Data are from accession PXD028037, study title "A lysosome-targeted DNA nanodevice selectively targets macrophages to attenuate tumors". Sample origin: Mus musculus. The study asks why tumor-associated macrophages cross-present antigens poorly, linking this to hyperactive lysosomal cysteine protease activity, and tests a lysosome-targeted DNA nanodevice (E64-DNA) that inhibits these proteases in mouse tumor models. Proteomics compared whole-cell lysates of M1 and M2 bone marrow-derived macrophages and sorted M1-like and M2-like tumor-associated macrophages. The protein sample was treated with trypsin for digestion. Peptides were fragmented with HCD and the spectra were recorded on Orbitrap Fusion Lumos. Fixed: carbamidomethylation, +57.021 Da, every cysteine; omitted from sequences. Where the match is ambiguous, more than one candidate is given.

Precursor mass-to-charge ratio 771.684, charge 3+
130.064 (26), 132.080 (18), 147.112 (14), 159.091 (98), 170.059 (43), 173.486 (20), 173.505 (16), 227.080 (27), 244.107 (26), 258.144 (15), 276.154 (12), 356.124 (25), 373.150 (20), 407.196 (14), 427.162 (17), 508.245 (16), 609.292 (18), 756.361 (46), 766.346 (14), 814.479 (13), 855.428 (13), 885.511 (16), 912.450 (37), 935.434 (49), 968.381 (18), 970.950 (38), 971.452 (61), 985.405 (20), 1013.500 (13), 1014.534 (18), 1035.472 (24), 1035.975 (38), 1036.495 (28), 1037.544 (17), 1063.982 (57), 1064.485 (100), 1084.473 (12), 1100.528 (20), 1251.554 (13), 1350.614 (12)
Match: WGEAGAEYVVESTGVFTTMEK, carrying a sodium ion in place of a proton (+21.982 Da) at an undetermined site
P(correct): 0.90
Measured neutral mass: 2312.030 Da
Labelled peaks: 147.112 -> y1+; 276.154 -> y2+; 407.196 -> y3+; 508.245 -> y4+; 609.292 -> y5+; 756.361 -> y6+; 855.428 -> y7+; 912.450 -> y8+; 1013.500 -> y9+; 1100.528 -> y10+; 1251.554 -> y11+; 1350.614 -> y12+; 935.434 -> y17++; 970.950 -> y18++; 1035.472 -> y19++; 1063.982 -> y20++; 244.107 -> b2+; 373.150 -> b3+; 258.144 -> y2-H2O+; 159.091 -> imm(W); 971.452 -> y18++ iso1; 1035.975 -> y19++ iso1; 1064.485 -> y20++ iso1